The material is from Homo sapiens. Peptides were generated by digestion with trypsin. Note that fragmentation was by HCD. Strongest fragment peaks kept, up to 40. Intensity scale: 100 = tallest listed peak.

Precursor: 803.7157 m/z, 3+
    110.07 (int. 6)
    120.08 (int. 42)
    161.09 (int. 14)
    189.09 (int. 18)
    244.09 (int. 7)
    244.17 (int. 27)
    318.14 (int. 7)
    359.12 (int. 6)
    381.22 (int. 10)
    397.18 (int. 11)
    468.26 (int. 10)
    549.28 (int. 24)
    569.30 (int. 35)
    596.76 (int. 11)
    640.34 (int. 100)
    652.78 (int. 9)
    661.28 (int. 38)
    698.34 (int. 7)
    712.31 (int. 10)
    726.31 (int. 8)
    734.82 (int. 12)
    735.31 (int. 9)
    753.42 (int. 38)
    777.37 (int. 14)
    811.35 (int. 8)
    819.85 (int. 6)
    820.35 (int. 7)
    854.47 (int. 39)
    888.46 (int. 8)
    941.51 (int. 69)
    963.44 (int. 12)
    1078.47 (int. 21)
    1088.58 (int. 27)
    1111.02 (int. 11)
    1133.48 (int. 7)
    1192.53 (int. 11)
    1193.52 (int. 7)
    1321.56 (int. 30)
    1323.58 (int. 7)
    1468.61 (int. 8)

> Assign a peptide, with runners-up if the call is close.
TSFGRPMWDNEFSTIATSHPK
How sure: confident, 99%

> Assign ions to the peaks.
y2: 244.17
y3: 381.22
y4: 468.26
y5: 569.30
y6: 640.34
y7: 753.42
y8: 854.47
y9: 941.51
y10: 1088.58
y19²⁺: 1111.02
b2: 189.09
b5: 549.28
b7: 777.37
b8: 963.44
b9: 1078.47
b10²⁺: 596.76
b11: 1321.56
b11²⁺: 661.28
b12²⁺: 734.82
b3-H2O: 318.14
b11-NH3²⁺: 652.78
b12-NH3²⁺: 726.31
b14-H2O²⁺: 819.85
b14-NH3²⁺: 820.35
a2: 161.09
int. NE: 244.09
int. DNE: 359.12
int. ATSH: 397.18
immonium H: 110.07
immonium F: 120.08

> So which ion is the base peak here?
m/z 640.34 is due to y6, that is, the last 6 residues (ATSHPK), charge 1+.

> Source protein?
NADPH oxidase 1 (NOX1, Q9Y5S8), residues 503 to 523.

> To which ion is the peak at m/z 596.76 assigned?
What appears at m/z 596.76 is b10²⁺, namely the first 10 residues (TSFGRPMWDN), charge 2+.

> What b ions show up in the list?
b2, b5, b7, b8, b9, b10, b11 and b12.